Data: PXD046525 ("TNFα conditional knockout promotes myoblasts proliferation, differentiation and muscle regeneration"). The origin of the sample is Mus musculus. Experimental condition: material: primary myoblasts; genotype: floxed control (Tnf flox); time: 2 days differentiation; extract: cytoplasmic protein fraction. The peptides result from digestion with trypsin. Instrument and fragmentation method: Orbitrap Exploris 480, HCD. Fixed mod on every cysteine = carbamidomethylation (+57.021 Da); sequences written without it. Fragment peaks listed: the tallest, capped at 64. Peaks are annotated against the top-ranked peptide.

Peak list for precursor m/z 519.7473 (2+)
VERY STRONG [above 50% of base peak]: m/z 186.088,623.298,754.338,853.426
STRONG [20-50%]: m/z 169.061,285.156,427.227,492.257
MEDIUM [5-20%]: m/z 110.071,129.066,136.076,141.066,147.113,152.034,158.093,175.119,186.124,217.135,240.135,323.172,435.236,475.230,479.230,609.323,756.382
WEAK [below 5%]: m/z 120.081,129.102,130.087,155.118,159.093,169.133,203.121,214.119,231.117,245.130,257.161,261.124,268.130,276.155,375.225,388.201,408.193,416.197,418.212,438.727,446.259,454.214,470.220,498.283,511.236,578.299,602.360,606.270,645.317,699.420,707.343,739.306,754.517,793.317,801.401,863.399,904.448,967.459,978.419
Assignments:
175.119	y1 +R
435.236	y3 +PY
492.257	y4 +G
623.298	y5 +M
754.338	y6 +M
967.459	y8 +NV
186.088	b2 +AN
285.156	b3 +V
416.197	b4 +M
418.212	y3-17
475.230	y4-17
606.270	y5-17
169.061	b2-17
268.130	b3-17
158.093	a2
257.161	a3
388.201	a4
511.236	p-17^2
186.124	internal-NV-28
203.121	internal-VM-28
214.119	internal-NV
231.117	internal-VM
261.124	internal-PY
136.076	imm Y
Peptide: ANVMMGPYR (99%)
Mods: none
Chemical formula: C44H71N13O12S2
Calculated mass: 1037.4787 Da
Error: +1.3 ppm
Protein: Vinculin (Vcl, Q64727)
Protein positions: 530-538
Peptide ends: one end was not made by the enzyme
Residues the ladder does not order: P7-Y8